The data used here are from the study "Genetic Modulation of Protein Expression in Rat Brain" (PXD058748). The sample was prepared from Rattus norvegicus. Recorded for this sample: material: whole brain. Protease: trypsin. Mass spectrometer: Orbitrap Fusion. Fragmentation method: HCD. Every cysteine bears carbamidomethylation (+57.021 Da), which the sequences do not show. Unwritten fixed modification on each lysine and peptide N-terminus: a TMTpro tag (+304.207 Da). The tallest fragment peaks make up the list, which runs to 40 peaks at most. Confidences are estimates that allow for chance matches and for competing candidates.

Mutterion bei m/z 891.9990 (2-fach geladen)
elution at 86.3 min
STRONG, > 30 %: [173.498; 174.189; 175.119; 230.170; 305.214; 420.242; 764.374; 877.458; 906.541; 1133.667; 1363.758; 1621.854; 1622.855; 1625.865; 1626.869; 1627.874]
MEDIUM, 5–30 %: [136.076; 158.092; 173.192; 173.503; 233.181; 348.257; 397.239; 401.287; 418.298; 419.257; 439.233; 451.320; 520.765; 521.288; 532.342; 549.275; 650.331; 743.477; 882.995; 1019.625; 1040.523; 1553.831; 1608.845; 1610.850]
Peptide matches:
  DTENIYGATLLLR, confident
Modifications: only the fixed ones
Molecular formula: C73[13C]7H132N18[15N]2O25
Precursor mass error: -0.8 ppm
Cleavages seen: 8 of 12
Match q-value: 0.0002
Order not shown by the fragments: G7-L10
What each peak is: Y immonium = 136.076 | y1-NH3 = 158.092 | y1 = 175.119 | cleaved tag = 305.214 | y3 = 401.287 | b1 = 420.242 | b2 = 521.288 | b3 = 650.331 | y7 = 743.477 | b4 = 764.374 | b5 = 877.458 | p-H2O^2+ = 882.995 | y8 = 906.541 | y9 = 1019.625 | b6 = 1040.523 | y10 = 1133.667 | y12 = 1363.758